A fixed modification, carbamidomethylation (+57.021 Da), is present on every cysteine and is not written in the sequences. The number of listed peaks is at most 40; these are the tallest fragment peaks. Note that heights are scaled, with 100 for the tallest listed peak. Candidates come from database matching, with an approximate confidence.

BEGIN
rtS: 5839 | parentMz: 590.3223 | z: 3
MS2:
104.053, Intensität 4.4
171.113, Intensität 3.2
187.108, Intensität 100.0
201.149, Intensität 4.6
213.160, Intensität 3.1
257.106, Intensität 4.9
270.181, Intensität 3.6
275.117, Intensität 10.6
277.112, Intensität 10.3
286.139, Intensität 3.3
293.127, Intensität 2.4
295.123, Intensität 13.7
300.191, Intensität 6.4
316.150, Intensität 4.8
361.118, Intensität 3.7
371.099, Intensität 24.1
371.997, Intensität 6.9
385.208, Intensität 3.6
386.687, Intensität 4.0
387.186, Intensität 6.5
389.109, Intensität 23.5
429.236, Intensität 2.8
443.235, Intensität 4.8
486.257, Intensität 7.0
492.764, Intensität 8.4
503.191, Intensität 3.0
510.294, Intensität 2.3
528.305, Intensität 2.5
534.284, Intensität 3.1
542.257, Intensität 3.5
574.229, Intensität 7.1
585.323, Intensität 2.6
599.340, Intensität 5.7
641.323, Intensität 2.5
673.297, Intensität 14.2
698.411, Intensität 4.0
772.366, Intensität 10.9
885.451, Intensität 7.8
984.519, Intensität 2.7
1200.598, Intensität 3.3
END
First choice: MGGDAAAVVLVTDVAVLPA
Confidence: secure, 99%
Other contenders: -
Formula: C78H133N19O25S
Explained intensity: 56%
Bonds covered: 10 of 18
From protein: Anamorsin homolog (Mp_5g14280, A0AAF6BI97)
Location: 1-19
Organism: Marchantia polymorpha
Peptide ends: one end was not made by the enzyme
Order not fixed by the main ion series: M1-D4, T12-D13, V14-V16, P18-A19
Fragment assignments: y2+ = 187.108; y3+ = 300.191; b4+ = 361.118; b6+ = 503.191; b7+ = 574.229; b8+ = 673.297; b9+ = 772.366; b10+ = 885.451; b11+ = 984.519; b13+ = 1200.598; AV internal = 171.113; VL internal = 213.160; AVV internal = 270.181; DVA internal = 286.139; VTD internal = 316.150; DVAV internal = 385.208; TDVA internal = 387.186; LVTD internal = 429.236; immonium M = 104.053

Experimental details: The sample was prepared from Marchantia polymorpha. Proteins were cut into peptides with trypsin. The peptide ions were fragmented by HCD; the mass spectrometer was Q Exactive.